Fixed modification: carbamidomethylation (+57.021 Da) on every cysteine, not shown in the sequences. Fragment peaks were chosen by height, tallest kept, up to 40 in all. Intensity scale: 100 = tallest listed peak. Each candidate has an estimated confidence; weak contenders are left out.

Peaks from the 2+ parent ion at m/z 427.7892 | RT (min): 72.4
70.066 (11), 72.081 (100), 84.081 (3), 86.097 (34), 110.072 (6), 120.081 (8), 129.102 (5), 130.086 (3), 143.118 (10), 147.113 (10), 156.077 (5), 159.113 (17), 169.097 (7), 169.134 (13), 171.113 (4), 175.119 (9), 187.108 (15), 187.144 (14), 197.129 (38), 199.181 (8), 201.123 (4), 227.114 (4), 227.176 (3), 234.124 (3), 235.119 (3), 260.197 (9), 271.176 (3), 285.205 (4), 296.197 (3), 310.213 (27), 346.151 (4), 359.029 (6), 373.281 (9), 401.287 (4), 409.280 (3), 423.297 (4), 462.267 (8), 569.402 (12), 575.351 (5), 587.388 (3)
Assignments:
m/z 147.11: y1
m/z 260.20: y2
m/z 373.28: y3
m/z 569.40: y5
m/z 285.21: y5²⁺
m/z 187.11: b2
m/z 129.10: y1-H2O
m/z 130.09: y1-NH3
m/z 169.10: b2-H2O
m/z 159.11: a2
m/z 169.13: int. VP-CO
m/z 197.13: int. VP
m/z 199.18: int. II-CO
m/z 227.18: int. II
m/z 296.20: int. VPV
m/z 310.21: int. PVI
m/z 409.28: int. VPVI
m/z 423.30: int. PVII
m/z 70.07: Imm-P
m/z 72.08: Imm-V
m/z 84.08: Imm-K-NH3
m/z 86.10: Imm-L/I
Peptide matches:
1. VSVPVIIK (99%)
Mods: none | Molecular formula: C41H75N9O10 | Precursor mass error: +0.2 ppm | Matched intensity: 77% | Bonds covered: 5 of 7

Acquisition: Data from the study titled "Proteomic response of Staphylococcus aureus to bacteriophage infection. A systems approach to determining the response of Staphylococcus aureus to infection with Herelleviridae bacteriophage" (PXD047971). organism=Staphylococcus aureus. Cells were lysed with lysostaphin and deoxycholate, reduced with TCEP, alkylated with chloroacetamide, precipitated with chloroform-methanol, digested with trypsin and desalted on C18. Analysis was by nanoLC reversed-phase C18 on a Q Exactive HF-X with nano-ESI. Digestion: trypsin.